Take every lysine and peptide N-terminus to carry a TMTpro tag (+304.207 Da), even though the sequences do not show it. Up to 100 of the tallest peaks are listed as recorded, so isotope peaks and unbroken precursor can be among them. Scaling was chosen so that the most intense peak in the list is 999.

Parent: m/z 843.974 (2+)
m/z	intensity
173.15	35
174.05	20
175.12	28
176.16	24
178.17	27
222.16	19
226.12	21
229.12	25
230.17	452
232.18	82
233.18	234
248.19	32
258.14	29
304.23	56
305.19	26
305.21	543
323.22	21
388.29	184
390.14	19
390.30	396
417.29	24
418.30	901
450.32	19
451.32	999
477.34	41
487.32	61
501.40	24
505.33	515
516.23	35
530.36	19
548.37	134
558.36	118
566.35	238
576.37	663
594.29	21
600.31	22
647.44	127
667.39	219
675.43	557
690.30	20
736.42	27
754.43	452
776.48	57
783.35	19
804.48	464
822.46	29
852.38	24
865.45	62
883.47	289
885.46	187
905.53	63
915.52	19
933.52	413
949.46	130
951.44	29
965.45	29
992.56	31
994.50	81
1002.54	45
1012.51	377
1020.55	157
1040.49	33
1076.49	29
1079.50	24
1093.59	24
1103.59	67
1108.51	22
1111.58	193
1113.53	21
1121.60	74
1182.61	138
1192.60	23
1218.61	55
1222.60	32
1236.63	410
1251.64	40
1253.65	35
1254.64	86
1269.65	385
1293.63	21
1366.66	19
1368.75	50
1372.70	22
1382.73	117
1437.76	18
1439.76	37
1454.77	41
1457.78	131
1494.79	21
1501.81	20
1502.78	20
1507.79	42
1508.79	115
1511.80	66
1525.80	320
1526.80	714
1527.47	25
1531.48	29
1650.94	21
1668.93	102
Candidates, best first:
  LSAVEESTDK, probability 0.99
PTMs: only the fixed ones
Molecular formula: C60[13C]14H125N13[15N]4O26
Theoretical neutral mass: 1685.9333 Da
Intensity explained: 69%
Backbone bonds with an ion: 9 of 9
Source protein: Mixed lineage kinase domain-like protein (Mlkl, Q9D2Y4)
Residues: 461-470
Organism: Mus musculus
Neutral mass: 1685.933 Da
Peak identities: 229.12 [int VE]; 258.14 [int SAV]; 305.21 [cleaved tag]; 390.30 [a1]; 418.30 [b1]; 451.32 [y1]; 477.34 [a2]; 487.32 [b2-H2O]; 505.33 [b2]; 548.37 [a3]; 558.36 [b3-H2O]; 566.35 [y2]; 576.37 [b3]; 647.44 [a4]; 667.39 [y3]; 675.43 [b4]; 736.42 [y4-H2O]; 754.43 [y4]; 776.48 [a5]; 804.48 [b5]; 865.45 [y5-H2O]; 883.47 [y5]; 905.53 [a6]; 915.52 [b6-H2O]; 933.52 [b6]; 992.56 [a7]; 994.50 [y6-H2O]; 1002.54 [b7-H2O]; 1012.51 [y6]; 1020.55 [b7]; 1103.59 [b8-H2O]; 1111.58 [y7]; 1121.60 [b8]; 1182.61 [y8]; 1218.61 [b9-H2O]; 1236.63 [b9]; 1251.64 [y9-H2O]; 1269.65 [y9]

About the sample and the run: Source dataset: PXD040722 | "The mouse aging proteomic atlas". Species of origin: Mus musculus. Digestion: trypsin. MS instrument: Orbitrap Fusion Lumos.